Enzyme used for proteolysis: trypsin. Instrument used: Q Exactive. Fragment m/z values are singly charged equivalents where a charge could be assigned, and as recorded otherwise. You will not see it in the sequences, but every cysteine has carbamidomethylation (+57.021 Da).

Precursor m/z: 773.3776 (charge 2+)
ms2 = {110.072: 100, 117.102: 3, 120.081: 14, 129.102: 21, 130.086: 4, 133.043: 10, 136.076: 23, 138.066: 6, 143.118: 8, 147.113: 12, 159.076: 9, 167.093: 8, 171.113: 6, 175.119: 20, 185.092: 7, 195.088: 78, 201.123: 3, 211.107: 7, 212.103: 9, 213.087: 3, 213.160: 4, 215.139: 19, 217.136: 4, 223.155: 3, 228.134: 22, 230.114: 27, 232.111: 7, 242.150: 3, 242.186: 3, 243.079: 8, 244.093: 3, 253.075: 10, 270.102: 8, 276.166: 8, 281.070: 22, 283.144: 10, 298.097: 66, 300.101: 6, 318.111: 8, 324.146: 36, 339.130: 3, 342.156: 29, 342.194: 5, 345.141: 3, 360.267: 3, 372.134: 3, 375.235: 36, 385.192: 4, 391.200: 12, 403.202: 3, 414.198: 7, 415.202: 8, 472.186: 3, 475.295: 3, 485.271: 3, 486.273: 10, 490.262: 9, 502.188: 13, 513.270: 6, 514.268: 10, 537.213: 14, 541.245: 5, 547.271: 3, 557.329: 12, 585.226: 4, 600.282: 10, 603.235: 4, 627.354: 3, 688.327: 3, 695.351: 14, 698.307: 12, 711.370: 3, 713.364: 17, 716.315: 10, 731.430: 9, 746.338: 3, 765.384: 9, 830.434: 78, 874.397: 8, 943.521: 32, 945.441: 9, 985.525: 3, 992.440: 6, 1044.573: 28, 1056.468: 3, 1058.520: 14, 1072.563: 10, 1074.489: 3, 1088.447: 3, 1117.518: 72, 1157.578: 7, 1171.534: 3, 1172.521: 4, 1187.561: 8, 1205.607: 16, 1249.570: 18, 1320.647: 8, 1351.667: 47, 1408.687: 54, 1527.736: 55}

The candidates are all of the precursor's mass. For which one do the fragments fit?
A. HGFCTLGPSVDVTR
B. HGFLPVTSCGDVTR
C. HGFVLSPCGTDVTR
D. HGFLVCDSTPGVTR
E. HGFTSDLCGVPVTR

Candidate A.

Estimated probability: 99%
Labelled peaks: 110.072 -> imm H; 120.081 -> imm F; 133.043 -> imm C(cam); 143.118 -> int. LG-CO; 167.093 -> a2; 171.113 -> int. LG; 175.119 -> y1; 185.092 -> int. PS; 195.088 -> b2; 201.123 -> int. VT; 215.139 -> int. TL; 276.166 -> y2; 324.146 -> b3-H2O; 342.156 -> b3; 375.235 -> y3; 490.262 -> y4; 502.188 -> b4; 514.268 -> y10-NH3^2; 585.226 -> b5-H2O; 603.235 -> b5; 688.327 -> a6; 698.307 -> b6-H2O; 716.315 -> b6; 830.434 -> y8; 943.521 -> y9; 1044.573 -> y10; 1171.534 -> b11; 1187.561 -> y11-NH3; 1351.667 -> y12; 1408.687 -> y13